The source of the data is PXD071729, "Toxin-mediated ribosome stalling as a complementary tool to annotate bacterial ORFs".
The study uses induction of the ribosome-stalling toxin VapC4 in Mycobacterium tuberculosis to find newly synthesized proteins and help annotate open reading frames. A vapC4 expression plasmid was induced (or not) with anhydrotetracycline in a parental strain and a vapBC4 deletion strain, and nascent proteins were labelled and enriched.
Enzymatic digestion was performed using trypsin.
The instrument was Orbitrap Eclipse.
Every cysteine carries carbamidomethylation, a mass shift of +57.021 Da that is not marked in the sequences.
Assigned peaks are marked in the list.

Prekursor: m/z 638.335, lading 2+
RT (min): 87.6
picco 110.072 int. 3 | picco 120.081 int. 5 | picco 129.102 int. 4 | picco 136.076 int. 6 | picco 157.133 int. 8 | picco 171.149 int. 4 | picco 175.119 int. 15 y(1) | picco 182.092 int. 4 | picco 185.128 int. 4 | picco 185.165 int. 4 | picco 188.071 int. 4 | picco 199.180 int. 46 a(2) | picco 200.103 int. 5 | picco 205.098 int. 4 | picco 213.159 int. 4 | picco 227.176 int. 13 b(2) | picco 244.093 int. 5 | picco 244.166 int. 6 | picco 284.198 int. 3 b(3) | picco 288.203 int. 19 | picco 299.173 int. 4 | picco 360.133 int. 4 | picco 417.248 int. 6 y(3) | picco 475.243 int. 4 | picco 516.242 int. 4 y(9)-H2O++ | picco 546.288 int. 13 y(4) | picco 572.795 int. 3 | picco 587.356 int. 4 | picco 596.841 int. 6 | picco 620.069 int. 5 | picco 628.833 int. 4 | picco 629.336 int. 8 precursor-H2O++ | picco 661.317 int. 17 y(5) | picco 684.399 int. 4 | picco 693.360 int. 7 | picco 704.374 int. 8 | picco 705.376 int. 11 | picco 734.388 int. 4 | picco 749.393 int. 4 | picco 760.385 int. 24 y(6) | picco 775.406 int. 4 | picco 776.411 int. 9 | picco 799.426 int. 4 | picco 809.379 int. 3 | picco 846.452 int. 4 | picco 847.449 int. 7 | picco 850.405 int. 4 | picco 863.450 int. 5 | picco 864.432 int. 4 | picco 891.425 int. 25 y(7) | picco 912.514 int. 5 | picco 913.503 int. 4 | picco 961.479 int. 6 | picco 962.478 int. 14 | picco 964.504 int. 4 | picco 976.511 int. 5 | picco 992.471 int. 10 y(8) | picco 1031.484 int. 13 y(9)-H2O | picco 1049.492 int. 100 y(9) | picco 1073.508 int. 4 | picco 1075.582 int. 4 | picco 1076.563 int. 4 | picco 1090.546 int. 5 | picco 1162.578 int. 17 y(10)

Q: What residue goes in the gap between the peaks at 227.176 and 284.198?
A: Here the gap is 57.022, a match for glycine (G) with its residue mass of 57.021.

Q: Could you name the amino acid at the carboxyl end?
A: R = arginine.

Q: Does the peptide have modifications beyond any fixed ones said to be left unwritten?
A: No modifications to list.

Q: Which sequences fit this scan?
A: ILGTMVDELER (prob. 99%)